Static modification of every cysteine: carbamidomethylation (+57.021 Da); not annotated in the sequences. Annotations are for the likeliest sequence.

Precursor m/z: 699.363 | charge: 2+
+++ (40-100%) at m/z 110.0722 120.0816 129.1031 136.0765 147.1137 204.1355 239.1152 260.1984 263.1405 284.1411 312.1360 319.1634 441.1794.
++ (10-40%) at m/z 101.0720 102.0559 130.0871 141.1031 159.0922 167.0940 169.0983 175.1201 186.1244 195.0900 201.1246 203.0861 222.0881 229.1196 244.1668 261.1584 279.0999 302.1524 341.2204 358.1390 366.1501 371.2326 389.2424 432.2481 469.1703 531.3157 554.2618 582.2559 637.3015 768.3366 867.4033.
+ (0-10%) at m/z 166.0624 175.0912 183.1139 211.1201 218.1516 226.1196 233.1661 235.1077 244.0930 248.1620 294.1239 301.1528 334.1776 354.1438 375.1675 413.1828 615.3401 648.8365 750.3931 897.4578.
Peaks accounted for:
* 147.1137 = y1 +K
* 204.1355 = y2 +G
* 319.1634 = y3 +N[+0.9840]
* 432.2481 = y4 +L
* 531.3157 = y5 +V
* 648.8365 = y11^2+
* 239.1152 = b2 +TH
* 354.1438 = b3 +D
* 469.1703 = b4 +D
* 582.2559 = b5 +L
* 768.3366 = b6 +W
* 867.4033 = b7 +V
* 129.1031 = y1-H2O
* 130.0871 = y1-NH3
* 186.1244 = y2-H2O
* 301.1528 = y3-H2O
* 211.1201 = a2
* 554.2618 = a5
* 110.0722 = H immonium
* 159.0922 = W immonium
Best hit: THDDLWVVLN[+0.9840]GK, 0.99
Modified residues: deamidation on N10; Formula: C63H96N16O20; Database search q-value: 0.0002; Protein match: Cyb5p (CYB5, A0A1D8PQP7); Residues: 19-30; Organism: Candida albicans; Residues the ladder does not order: none

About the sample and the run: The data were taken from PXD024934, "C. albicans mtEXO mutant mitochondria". Species: Candida albicans. Sample details: material: isolated mitochondria; extract: FASP trypsin digest. Enzyme: trypsin. Instrument used: LTQ Orbitrap Elite. Fragmentation used: HCD.